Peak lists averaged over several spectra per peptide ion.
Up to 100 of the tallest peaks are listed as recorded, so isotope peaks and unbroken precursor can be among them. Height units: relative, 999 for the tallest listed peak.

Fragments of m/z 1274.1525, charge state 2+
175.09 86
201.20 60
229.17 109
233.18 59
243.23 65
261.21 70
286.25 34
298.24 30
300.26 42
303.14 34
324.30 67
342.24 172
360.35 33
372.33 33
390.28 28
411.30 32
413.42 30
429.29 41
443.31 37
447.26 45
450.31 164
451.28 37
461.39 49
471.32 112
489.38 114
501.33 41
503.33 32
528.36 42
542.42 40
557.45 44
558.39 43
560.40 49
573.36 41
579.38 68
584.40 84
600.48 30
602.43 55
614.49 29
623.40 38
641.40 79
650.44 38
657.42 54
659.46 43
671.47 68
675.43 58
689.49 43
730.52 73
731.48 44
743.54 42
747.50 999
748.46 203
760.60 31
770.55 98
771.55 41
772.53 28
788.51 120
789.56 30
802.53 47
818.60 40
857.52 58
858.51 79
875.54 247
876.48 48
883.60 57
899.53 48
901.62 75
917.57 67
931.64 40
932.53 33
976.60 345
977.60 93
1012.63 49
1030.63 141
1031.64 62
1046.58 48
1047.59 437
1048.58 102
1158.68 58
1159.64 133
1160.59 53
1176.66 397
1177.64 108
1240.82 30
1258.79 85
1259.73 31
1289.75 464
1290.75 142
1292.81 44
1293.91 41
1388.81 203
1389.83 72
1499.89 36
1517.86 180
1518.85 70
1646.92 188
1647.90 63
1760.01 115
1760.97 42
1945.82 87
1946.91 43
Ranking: {"EVLFLGELEEVLEATQPAEFQR": 0.99}
Modifications: none
Chemical formula: C115H179N27O38
Calculated monoisotopic mass: 2546.2904 Da
Matched intensity: 80%
Stretches of unproven order: E1-V2
Matched peaks:
- 175.09: y1 +R
- 303.14: y2 +Q
- 450.31: y3 +F
- 579.38: y4 +E
- 650.44: y5 +A
- 747.50: y6 +P
- 875.54: y7 +Q
- 976.60: y8 +T
- 1047.59: y9 +A
- 1176.66: y10 +E
- 1289.75: y11 +L
- 1388.81: y12 +V
- 1517.86: y13 +E
- 1646.92: y14 +E
- 1760.01: y15 +L
- 229.17: b2 +EV
- 342.24: b3 +L
- 489.38: b4 +F
- 602.43: b5 +L
- 659.46: b6 +G
- 788.51: b7 +E
- 901.62: b8 +L
- 1030.63: b9 +E
- 1159.64: b10 +E
- 1258.79: b11 +V
- 286.25: y2-NH3
- 730.52: y6-NH3
- 857.52: y7-H2O
- 858.51: y7-NH3
- 1158.68: y10-H2O
- 1499.89: y13-H2O
- 324.30: b3-H2O
- 471.32: b4-H2O
- 584.40: b5-H2O
- 641.40: b6-H2O
- 770.55: b7-H2O
- 883.60: b8-H2O
- 1012.63: b9-H2O
- 1240.82: b11-H2O
- 201.20: a2
- 461.39: a4
- 760.60: a7
- 451.28: y3 13C
- 731.48: y6-NH3 13C
- 748.46: y6 13C
- 771.55: b7-H2O 13C
- 789.56: b7 13C
- 876.48: y7 13C
- 977.60: y8 13C
- 1031.64: b9 13C
- 1048.58: y9 13C
- 1160.59: b10 13C
- 1177.64: y10 13C
- 1259.73: b11 13C
- 1290.75: y11 13C
- 1389.83: y12 13C
- 1518.85: y13 13C
- 1647.90: y14 13C
- 1760.97: y15 13C

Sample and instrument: The origin of the sample is Zea mays. Precursors were fragmented using HCD. Fragment tolerance: 0.5 m/z.